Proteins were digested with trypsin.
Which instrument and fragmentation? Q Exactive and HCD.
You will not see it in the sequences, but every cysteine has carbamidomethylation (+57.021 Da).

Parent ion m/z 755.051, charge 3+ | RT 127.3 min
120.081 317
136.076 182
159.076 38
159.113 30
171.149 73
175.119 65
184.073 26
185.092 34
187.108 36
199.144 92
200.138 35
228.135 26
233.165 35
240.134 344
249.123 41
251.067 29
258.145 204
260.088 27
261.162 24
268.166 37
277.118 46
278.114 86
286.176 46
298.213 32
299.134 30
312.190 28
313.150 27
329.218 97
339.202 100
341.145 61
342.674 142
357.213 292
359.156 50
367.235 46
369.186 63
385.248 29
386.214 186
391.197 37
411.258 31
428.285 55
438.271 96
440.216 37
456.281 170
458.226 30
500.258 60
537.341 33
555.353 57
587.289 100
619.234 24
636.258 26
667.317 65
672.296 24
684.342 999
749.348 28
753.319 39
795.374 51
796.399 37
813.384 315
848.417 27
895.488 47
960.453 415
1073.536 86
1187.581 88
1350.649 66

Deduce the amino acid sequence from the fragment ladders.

Neutral precursor mass: 2262.131 Da, from m/z 755.051 at charge 3+.

In the y series, reading runs from the C-terminus and begins at water plus a proton (19.018):
y1 175.119: +156.101 = R
y3 386.214: +211.095 = a gap consistent with N + P
y4 500.258: +114.044 = N
y5 587.289: +87.031 = S
y6 684.342: +97.053 = P
y7 813.384: +129.042 = E
y8 960.453: +147.069 = F
y9 1073.536: +113.083 = L/I
y10 1187.581: +114.045 = N
y11 1350.649: +163.068 = Y
From the final y ion to the full peptide (MH+): 912.49 = an open gap

From a start of one proton (1.007), the b ions read from the N-terminal end:
b2 159.076: +158.069 = a gap consistent with A + S, or G + T
b3 258.145: +99.069 = V
b4 357.213: +99.068 = V
b5 456.281: +99.068 = V
b6 555.353: +99.072 = V

Across the two ladders, b 555.353 to the complement of y 1350.649: 358.14 = an open gap

From these steps alone: <158.069>VVVV<358.14>YNLFEPSN<211.095>R. L = Leu or Ile.

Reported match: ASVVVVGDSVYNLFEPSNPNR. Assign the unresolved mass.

AS weighs 158.069, for the gap of 158.069.
GDSV weighs 358.149, for the gap of 358.14.
PN weighs 211.096, for the gap of 211.095.
The peptide's calculated mass is 2262.128 Da.

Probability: 99%
Fragment matches: 120.08 is F immonium, 136.08 is Y immonium, 159.08 is b2, 159.11 is internal SV-CO, 171.15 is internal VV-CO, 175.12 is y1, 185.09 is internal PS, 187.11 is internal SV, 199.14 is internal VV, 200.14 is internal NL-CO, 228.14 is internal NL, 233.17 is internal LF-CO, 240.13 is b3-H2O, 249.12 is internal FE-CO, 258.15 is b3, 260.09 is internal GDS, 261.16 is internal LF, 268.17 is internal SVV-H2O, 277.12 is internal FE, 278.11 is internal YN, 286.18 is internal SVV, 298.21 is internal VVV, 299.13 is internal PSN, 329.22 is a4, 339.20 is b4-H2O, 342.67 is y6++, 357.21 is b4, 359.16 is internal VGDS, 369.19 is y3-NH3, 385.25 is internal SVVV, 386.21 is y3, 391.20 is internal YNL, 428.29 is a5, 438.27 is b5-H2O, 456.28 is b5, 500.26 is y4, 537.34 is b6-H2O, 555.35 is b6, 587.29 is y5, 667.32 is y6-NH3, 684.34 is y6, 795.37 is y7-H2O, 813.38 is y7, 895.49 is b10-H2O, 960.45 is y8, 1073.54 is y9, 1187.58 is y10, 1350.65 is y11